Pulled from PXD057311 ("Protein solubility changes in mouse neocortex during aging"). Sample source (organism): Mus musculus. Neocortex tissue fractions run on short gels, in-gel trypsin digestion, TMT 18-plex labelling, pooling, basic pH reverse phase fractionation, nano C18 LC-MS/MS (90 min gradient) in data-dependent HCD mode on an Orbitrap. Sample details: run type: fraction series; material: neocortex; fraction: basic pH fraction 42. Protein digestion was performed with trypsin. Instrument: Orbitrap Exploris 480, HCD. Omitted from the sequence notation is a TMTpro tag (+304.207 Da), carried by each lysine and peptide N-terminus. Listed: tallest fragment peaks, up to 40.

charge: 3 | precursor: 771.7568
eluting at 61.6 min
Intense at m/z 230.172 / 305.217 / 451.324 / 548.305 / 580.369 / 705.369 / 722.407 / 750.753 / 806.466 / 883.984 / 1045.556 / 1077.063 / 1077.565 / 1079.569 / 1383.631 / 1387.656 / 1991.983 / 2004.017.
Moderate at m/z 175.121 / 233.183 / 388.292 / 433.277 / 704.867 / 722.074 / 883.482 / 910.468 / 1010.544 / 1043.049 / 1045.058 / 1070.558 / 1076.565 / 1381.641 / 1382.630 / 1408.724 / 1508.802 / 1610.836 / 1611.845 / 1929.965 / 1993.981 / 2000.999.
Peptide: QDYQAVRNEVPEEK
Confidence in the match: 99%
Not ruled out: none close
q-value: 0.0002; Organism: Mus musculus; Measured neutral mass: 2312.249 Da
Peaks accounted for: 305.217 = whole tag; 433.277 = b1; 451.324 = y1; 548.305 = b2; 580.369 = y2; 704.867 = b9++; 705.369 = b9++ M+1; 806.466 = y4; 883.482 = y12++; 883.984 = y12++ M+1; 910.468 = b5; 1408.724 = b9